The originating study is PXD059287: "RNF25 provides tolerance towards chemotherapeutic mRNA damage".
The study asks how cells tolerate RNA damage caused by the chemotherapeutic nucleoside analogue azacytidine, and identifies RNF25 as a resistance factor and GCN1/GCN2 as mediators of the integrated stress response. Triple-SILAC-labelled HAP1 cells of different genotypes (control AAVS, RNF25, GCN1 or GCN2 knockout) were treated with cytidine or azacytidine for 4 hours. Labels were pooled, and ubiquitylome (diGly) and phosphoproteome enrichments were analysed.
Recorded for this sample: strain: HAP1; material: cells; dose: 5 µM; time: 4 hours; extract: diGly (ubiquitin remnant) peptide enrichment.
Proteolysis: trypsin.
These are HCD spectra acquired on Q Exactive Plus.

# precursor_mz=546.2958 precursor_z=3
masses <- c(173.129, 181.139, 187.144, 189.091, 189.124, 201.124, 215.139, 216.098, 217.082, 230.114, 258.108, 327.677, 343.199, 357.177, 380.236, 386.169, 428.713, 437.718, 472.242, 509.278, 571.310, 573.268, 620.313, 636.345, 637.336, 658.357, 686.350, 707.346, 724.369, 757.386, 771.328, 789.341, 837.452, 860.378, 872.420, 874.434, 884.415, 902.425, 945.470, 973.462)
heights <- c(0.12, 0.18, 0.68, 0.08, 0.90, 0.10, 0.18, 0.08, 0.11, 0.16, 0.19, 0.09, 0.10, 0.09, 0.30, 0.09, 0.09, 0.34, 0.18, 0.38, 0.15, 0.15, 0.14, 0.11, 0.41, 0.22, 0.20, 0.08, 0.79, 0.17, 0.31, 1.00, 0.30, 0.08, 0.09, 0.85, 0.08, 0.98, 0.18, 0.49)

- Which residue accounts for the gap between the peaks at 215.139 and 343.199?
  The distance between the peaks is 128.060, which fits the residue mass of glutamine (Q), 128.059.

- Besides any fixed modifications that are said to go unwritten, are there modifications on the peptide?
  Reportable modification: yes; a heavy SILAC label on R14.

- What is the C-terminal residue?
  Arginine (R)

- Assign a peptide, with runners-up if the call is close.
  TLQEVTQLSQEAQR(+6)
Estimated probability: 0.99
Lower-ranked matches: none

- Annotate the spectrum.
  m/z 181.139: y1
m/z 187.144: a2
m/z 215.139: b2
m/z 343.199: b3
m/z 357.177: int(QEV)
m/z 380.236: y3
m/z 472.242: b4
m/z 509.278: y4
m/z 571.310: b5
m/z 620.313: y5-17
m/z 637.336: y5
m/z 707.346: y6-17
m/z 724.369: y6
m/z 837.452: y7

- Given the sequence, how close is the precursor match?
  The m/z should be 546.2914 in theory, so the error is +8.1 ppm.

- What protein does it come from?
  Trifunctional enzyme subunit alpha, mitochondrial (HADHA, P40939), residues 112 to 125.

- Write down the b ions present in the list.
  b2, b3, b4 and b5.

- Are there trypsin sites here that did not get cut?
  Zero missed sites.